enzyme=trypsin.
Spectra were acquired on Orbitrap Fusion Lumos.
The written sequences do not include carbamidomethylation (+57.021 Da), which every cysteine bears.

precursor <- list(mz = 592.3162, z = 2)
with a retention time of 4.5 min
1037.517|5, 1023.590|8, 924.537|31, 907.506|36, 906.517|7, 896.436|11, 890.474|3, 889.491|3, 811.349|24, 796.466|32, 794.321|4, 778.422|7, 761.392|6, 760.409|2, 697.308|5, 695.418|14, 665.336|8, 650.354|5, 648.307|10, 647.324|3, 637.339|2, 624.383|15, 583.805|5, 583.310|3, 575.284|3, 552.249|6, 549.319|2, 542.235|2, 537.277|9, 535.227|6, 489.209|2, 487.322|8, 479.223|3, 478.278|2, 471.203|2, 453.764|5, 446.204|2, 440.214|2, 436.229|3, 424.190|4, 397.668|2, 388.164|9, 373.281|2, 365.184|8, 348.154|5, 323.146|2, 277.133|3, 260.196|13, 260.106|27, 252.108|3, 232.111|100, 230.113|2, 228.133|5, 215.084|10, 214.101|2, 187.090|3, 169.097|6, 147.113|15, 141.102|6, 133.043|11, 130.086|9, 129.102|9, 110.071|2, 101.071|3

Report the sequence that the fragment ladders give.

Neutral precursor mass: 1182.618 Da, from m/z 592.3162 at charge 2+.

The y series goes from the C-terminus, and its starting value is water plus a proton (19.018):
y1 147.113: +128.095 = K
y2 260.196: +113.083 = L/I
y3 373.281: +113.085 = L/I
y4 487.322: +114.041 = N
y5 624.383: +137.061 = H
y6 695.418: +71.035 = A
y7 796.466: +101.048 = T
y9 1023.590: +227.124 = a gap that may be A + R, or L/I + N, or Q + V (this step gives no order)
End of the y ladder to MH+: 160.04 = C(+57.02)

Series: b; read from: N-terminus; start: a proton (1.007):
b2 260.106: +259.099 = a gap that may be C(+57.02) + V, or M + Q (this step gives no order)
b3 388.164: +128.058 = Q
b4 489.209: +101.045 = T
b6 697.308: +208.099 = a gap that may be A + H (this step gives no order)
b7 811.349: +114.041 = N
b9 1037.517: +226.168 = a mass that would fit L/I + L/I
Gap from the last b ion to MH+ - H2O: 128.10 = K

Joining the ladders at b 260.106 and y 1023.590: 99.06 = V

CVQTAHNILK, calculated mass 1182.618 Da, is the peptide that was matched. Telling L from I takes more than these masses.

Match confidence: confident, 99%
Annotated peaks:
y1 147.113
y2 260.196
y3 373.281
y4 487.322
y5 624.383
y6 695.418
y7 796.466
y9 1023.590
b2 260.106
b3 388.164
b4 489.209
b6 697.308
b7 811.349
b9 1037.517
y1-H2O 129.102
y1-NH3 130.086
y8-H2O 906.517
y8-H2O²⁺ 453.764
b4-H2O 471.203
b5-H2O 542.235
b7-NH3 794.321
b7-NH3²⁺ 397.668
a1 133.043
a2 232.111
parent-H2O²⁺ 583.310
parent-NH3²⁺ 583.805
int VQ 228.133
int QT 230.113
int HN 252.108
int AHN 323.146
int TAHN 424.190
int AHNI 436.229
int HNIL 478.278
immonium Q 101.071
immonium H 110.071